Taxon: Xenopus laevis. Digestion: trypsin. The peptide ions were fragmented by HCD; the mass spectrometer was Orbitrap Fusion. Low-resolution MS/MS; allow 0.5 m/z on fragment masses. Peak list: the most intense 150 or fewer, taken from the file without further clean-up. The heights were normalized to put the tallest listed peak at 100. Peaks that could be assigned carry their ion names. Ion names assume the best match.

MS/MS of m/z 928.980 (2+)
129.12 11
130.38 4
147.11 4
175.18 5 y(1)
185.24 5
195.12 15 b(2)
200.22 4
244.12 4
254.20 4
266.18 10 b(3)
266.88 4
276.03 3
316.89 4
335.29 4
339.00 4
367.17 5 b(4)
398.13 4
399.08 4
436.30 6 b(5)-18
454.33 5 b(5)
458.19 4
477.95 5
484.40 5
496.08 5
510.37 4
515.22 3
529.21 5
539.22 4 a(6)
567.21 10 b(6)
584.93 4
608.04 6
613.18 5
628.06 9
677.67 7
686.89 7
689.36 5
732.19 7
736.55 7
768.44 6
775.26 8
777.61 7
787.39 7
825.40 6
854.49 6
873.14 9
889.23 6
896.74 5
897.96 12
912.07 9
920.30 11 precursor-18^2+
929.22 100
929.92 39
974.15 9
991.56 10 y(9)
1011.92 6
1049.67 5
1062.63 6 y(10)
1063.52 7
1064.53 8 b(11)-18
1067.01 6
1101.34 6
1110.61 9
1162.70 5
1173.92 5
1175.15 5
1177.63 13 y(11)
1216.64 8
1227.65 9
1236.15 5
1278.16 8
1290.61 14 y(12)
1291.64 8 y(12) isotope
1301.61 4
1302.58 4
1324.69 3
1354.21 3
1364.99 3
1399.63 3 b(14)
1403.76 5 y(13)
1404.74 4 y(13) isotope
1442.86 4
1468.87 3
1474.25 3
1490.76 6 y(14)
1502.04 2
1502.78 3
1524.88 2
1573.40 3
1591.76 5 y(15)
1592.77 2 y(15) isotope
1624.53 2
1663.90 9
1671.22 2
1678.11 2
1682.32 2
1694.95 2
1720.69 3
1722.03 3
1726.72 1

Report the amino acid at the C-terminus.
R (arginine).

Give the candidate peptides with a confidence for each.
HGATSLLDASEGPYLVAR
Probability correct: 0.99
Not ruled out: none

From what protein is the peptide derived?
Optineurin (optn, Q5M7B7), residues 478 to 495; the same sequence is also encoded elsewhere (other genes: 2).

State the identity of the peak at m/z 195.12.
The signal at m/z 195.12 corresponds to b(2), namely the first 2 residues (HG), charge 1+.

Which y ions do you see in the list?
y1, y9, y10, y11, y12, y13, y14 and y15.